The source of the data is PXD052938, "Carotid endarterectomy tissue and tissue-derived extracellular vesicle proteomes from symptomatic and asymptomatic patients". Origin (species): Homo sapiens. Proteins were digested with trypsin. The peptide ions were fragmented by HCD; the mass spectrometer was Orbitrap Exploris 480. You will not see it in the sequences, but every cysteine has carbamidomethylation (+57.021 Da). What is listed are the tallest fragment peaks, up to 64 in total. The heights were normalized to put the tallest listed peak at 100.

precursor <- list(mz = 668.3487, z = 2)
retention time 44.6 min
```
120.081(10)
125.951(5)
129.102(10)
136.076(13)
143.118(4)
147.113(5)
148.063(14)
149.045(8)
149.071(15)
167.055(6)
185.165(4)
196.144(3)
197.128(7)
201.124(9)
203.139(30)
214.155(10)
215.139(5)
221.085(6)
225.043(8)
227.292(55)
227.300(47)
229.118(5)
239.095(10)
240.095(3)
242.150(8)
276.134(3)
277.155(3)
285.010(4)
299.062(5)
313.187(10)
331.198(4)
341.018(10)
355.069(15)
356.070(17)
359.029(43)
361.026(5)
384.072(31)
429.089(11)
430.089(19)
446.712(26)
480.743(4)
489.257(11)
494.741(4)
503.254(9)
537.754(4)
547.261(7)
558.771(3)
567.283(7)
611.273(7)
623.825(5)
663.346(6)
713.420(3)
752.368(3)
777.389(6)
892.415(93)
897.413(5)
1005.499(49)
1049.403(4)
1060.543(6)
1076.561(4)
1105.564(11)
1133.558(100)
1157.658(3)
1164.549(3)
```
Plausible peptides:
  YRITENDIQIA - 99%
Mods: none; Theoretical neutral mass: 1334.6830 Da; Error: -0.1 ppm; Explained intensity: 48%; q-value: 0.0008; Protein match: Apolipoprotein B-100 (APOB, P04114); Taxon: Homo sapiens; Residues whose order the peaks leave open: Y1-E5
Ion assignments: 136.076 -> imm Y, 197.128 -> int. IT-H2O, 201.124 -> int. DI-CO, 203.139 -> y2, 214.155 -> int. IQ-CO, 215.139 -> int. IT, 229.118 -> int. DI, 242.150 -> int. IQ, 313.187 -> y3-H2O, 331.198 -> y3, 446.712 -> b7++, 494.741 -> b8-NH3++, 503.254 -> b8++, 558.771 -> b9-NH3++, 567.283 -> b9++, 623.825 -> b10++, 663.346 -> b5, 777.389 -> b6, 892.415 -> b7, 1005.499 -> b8, 1105.564 -> a9, 1133.558 -> b9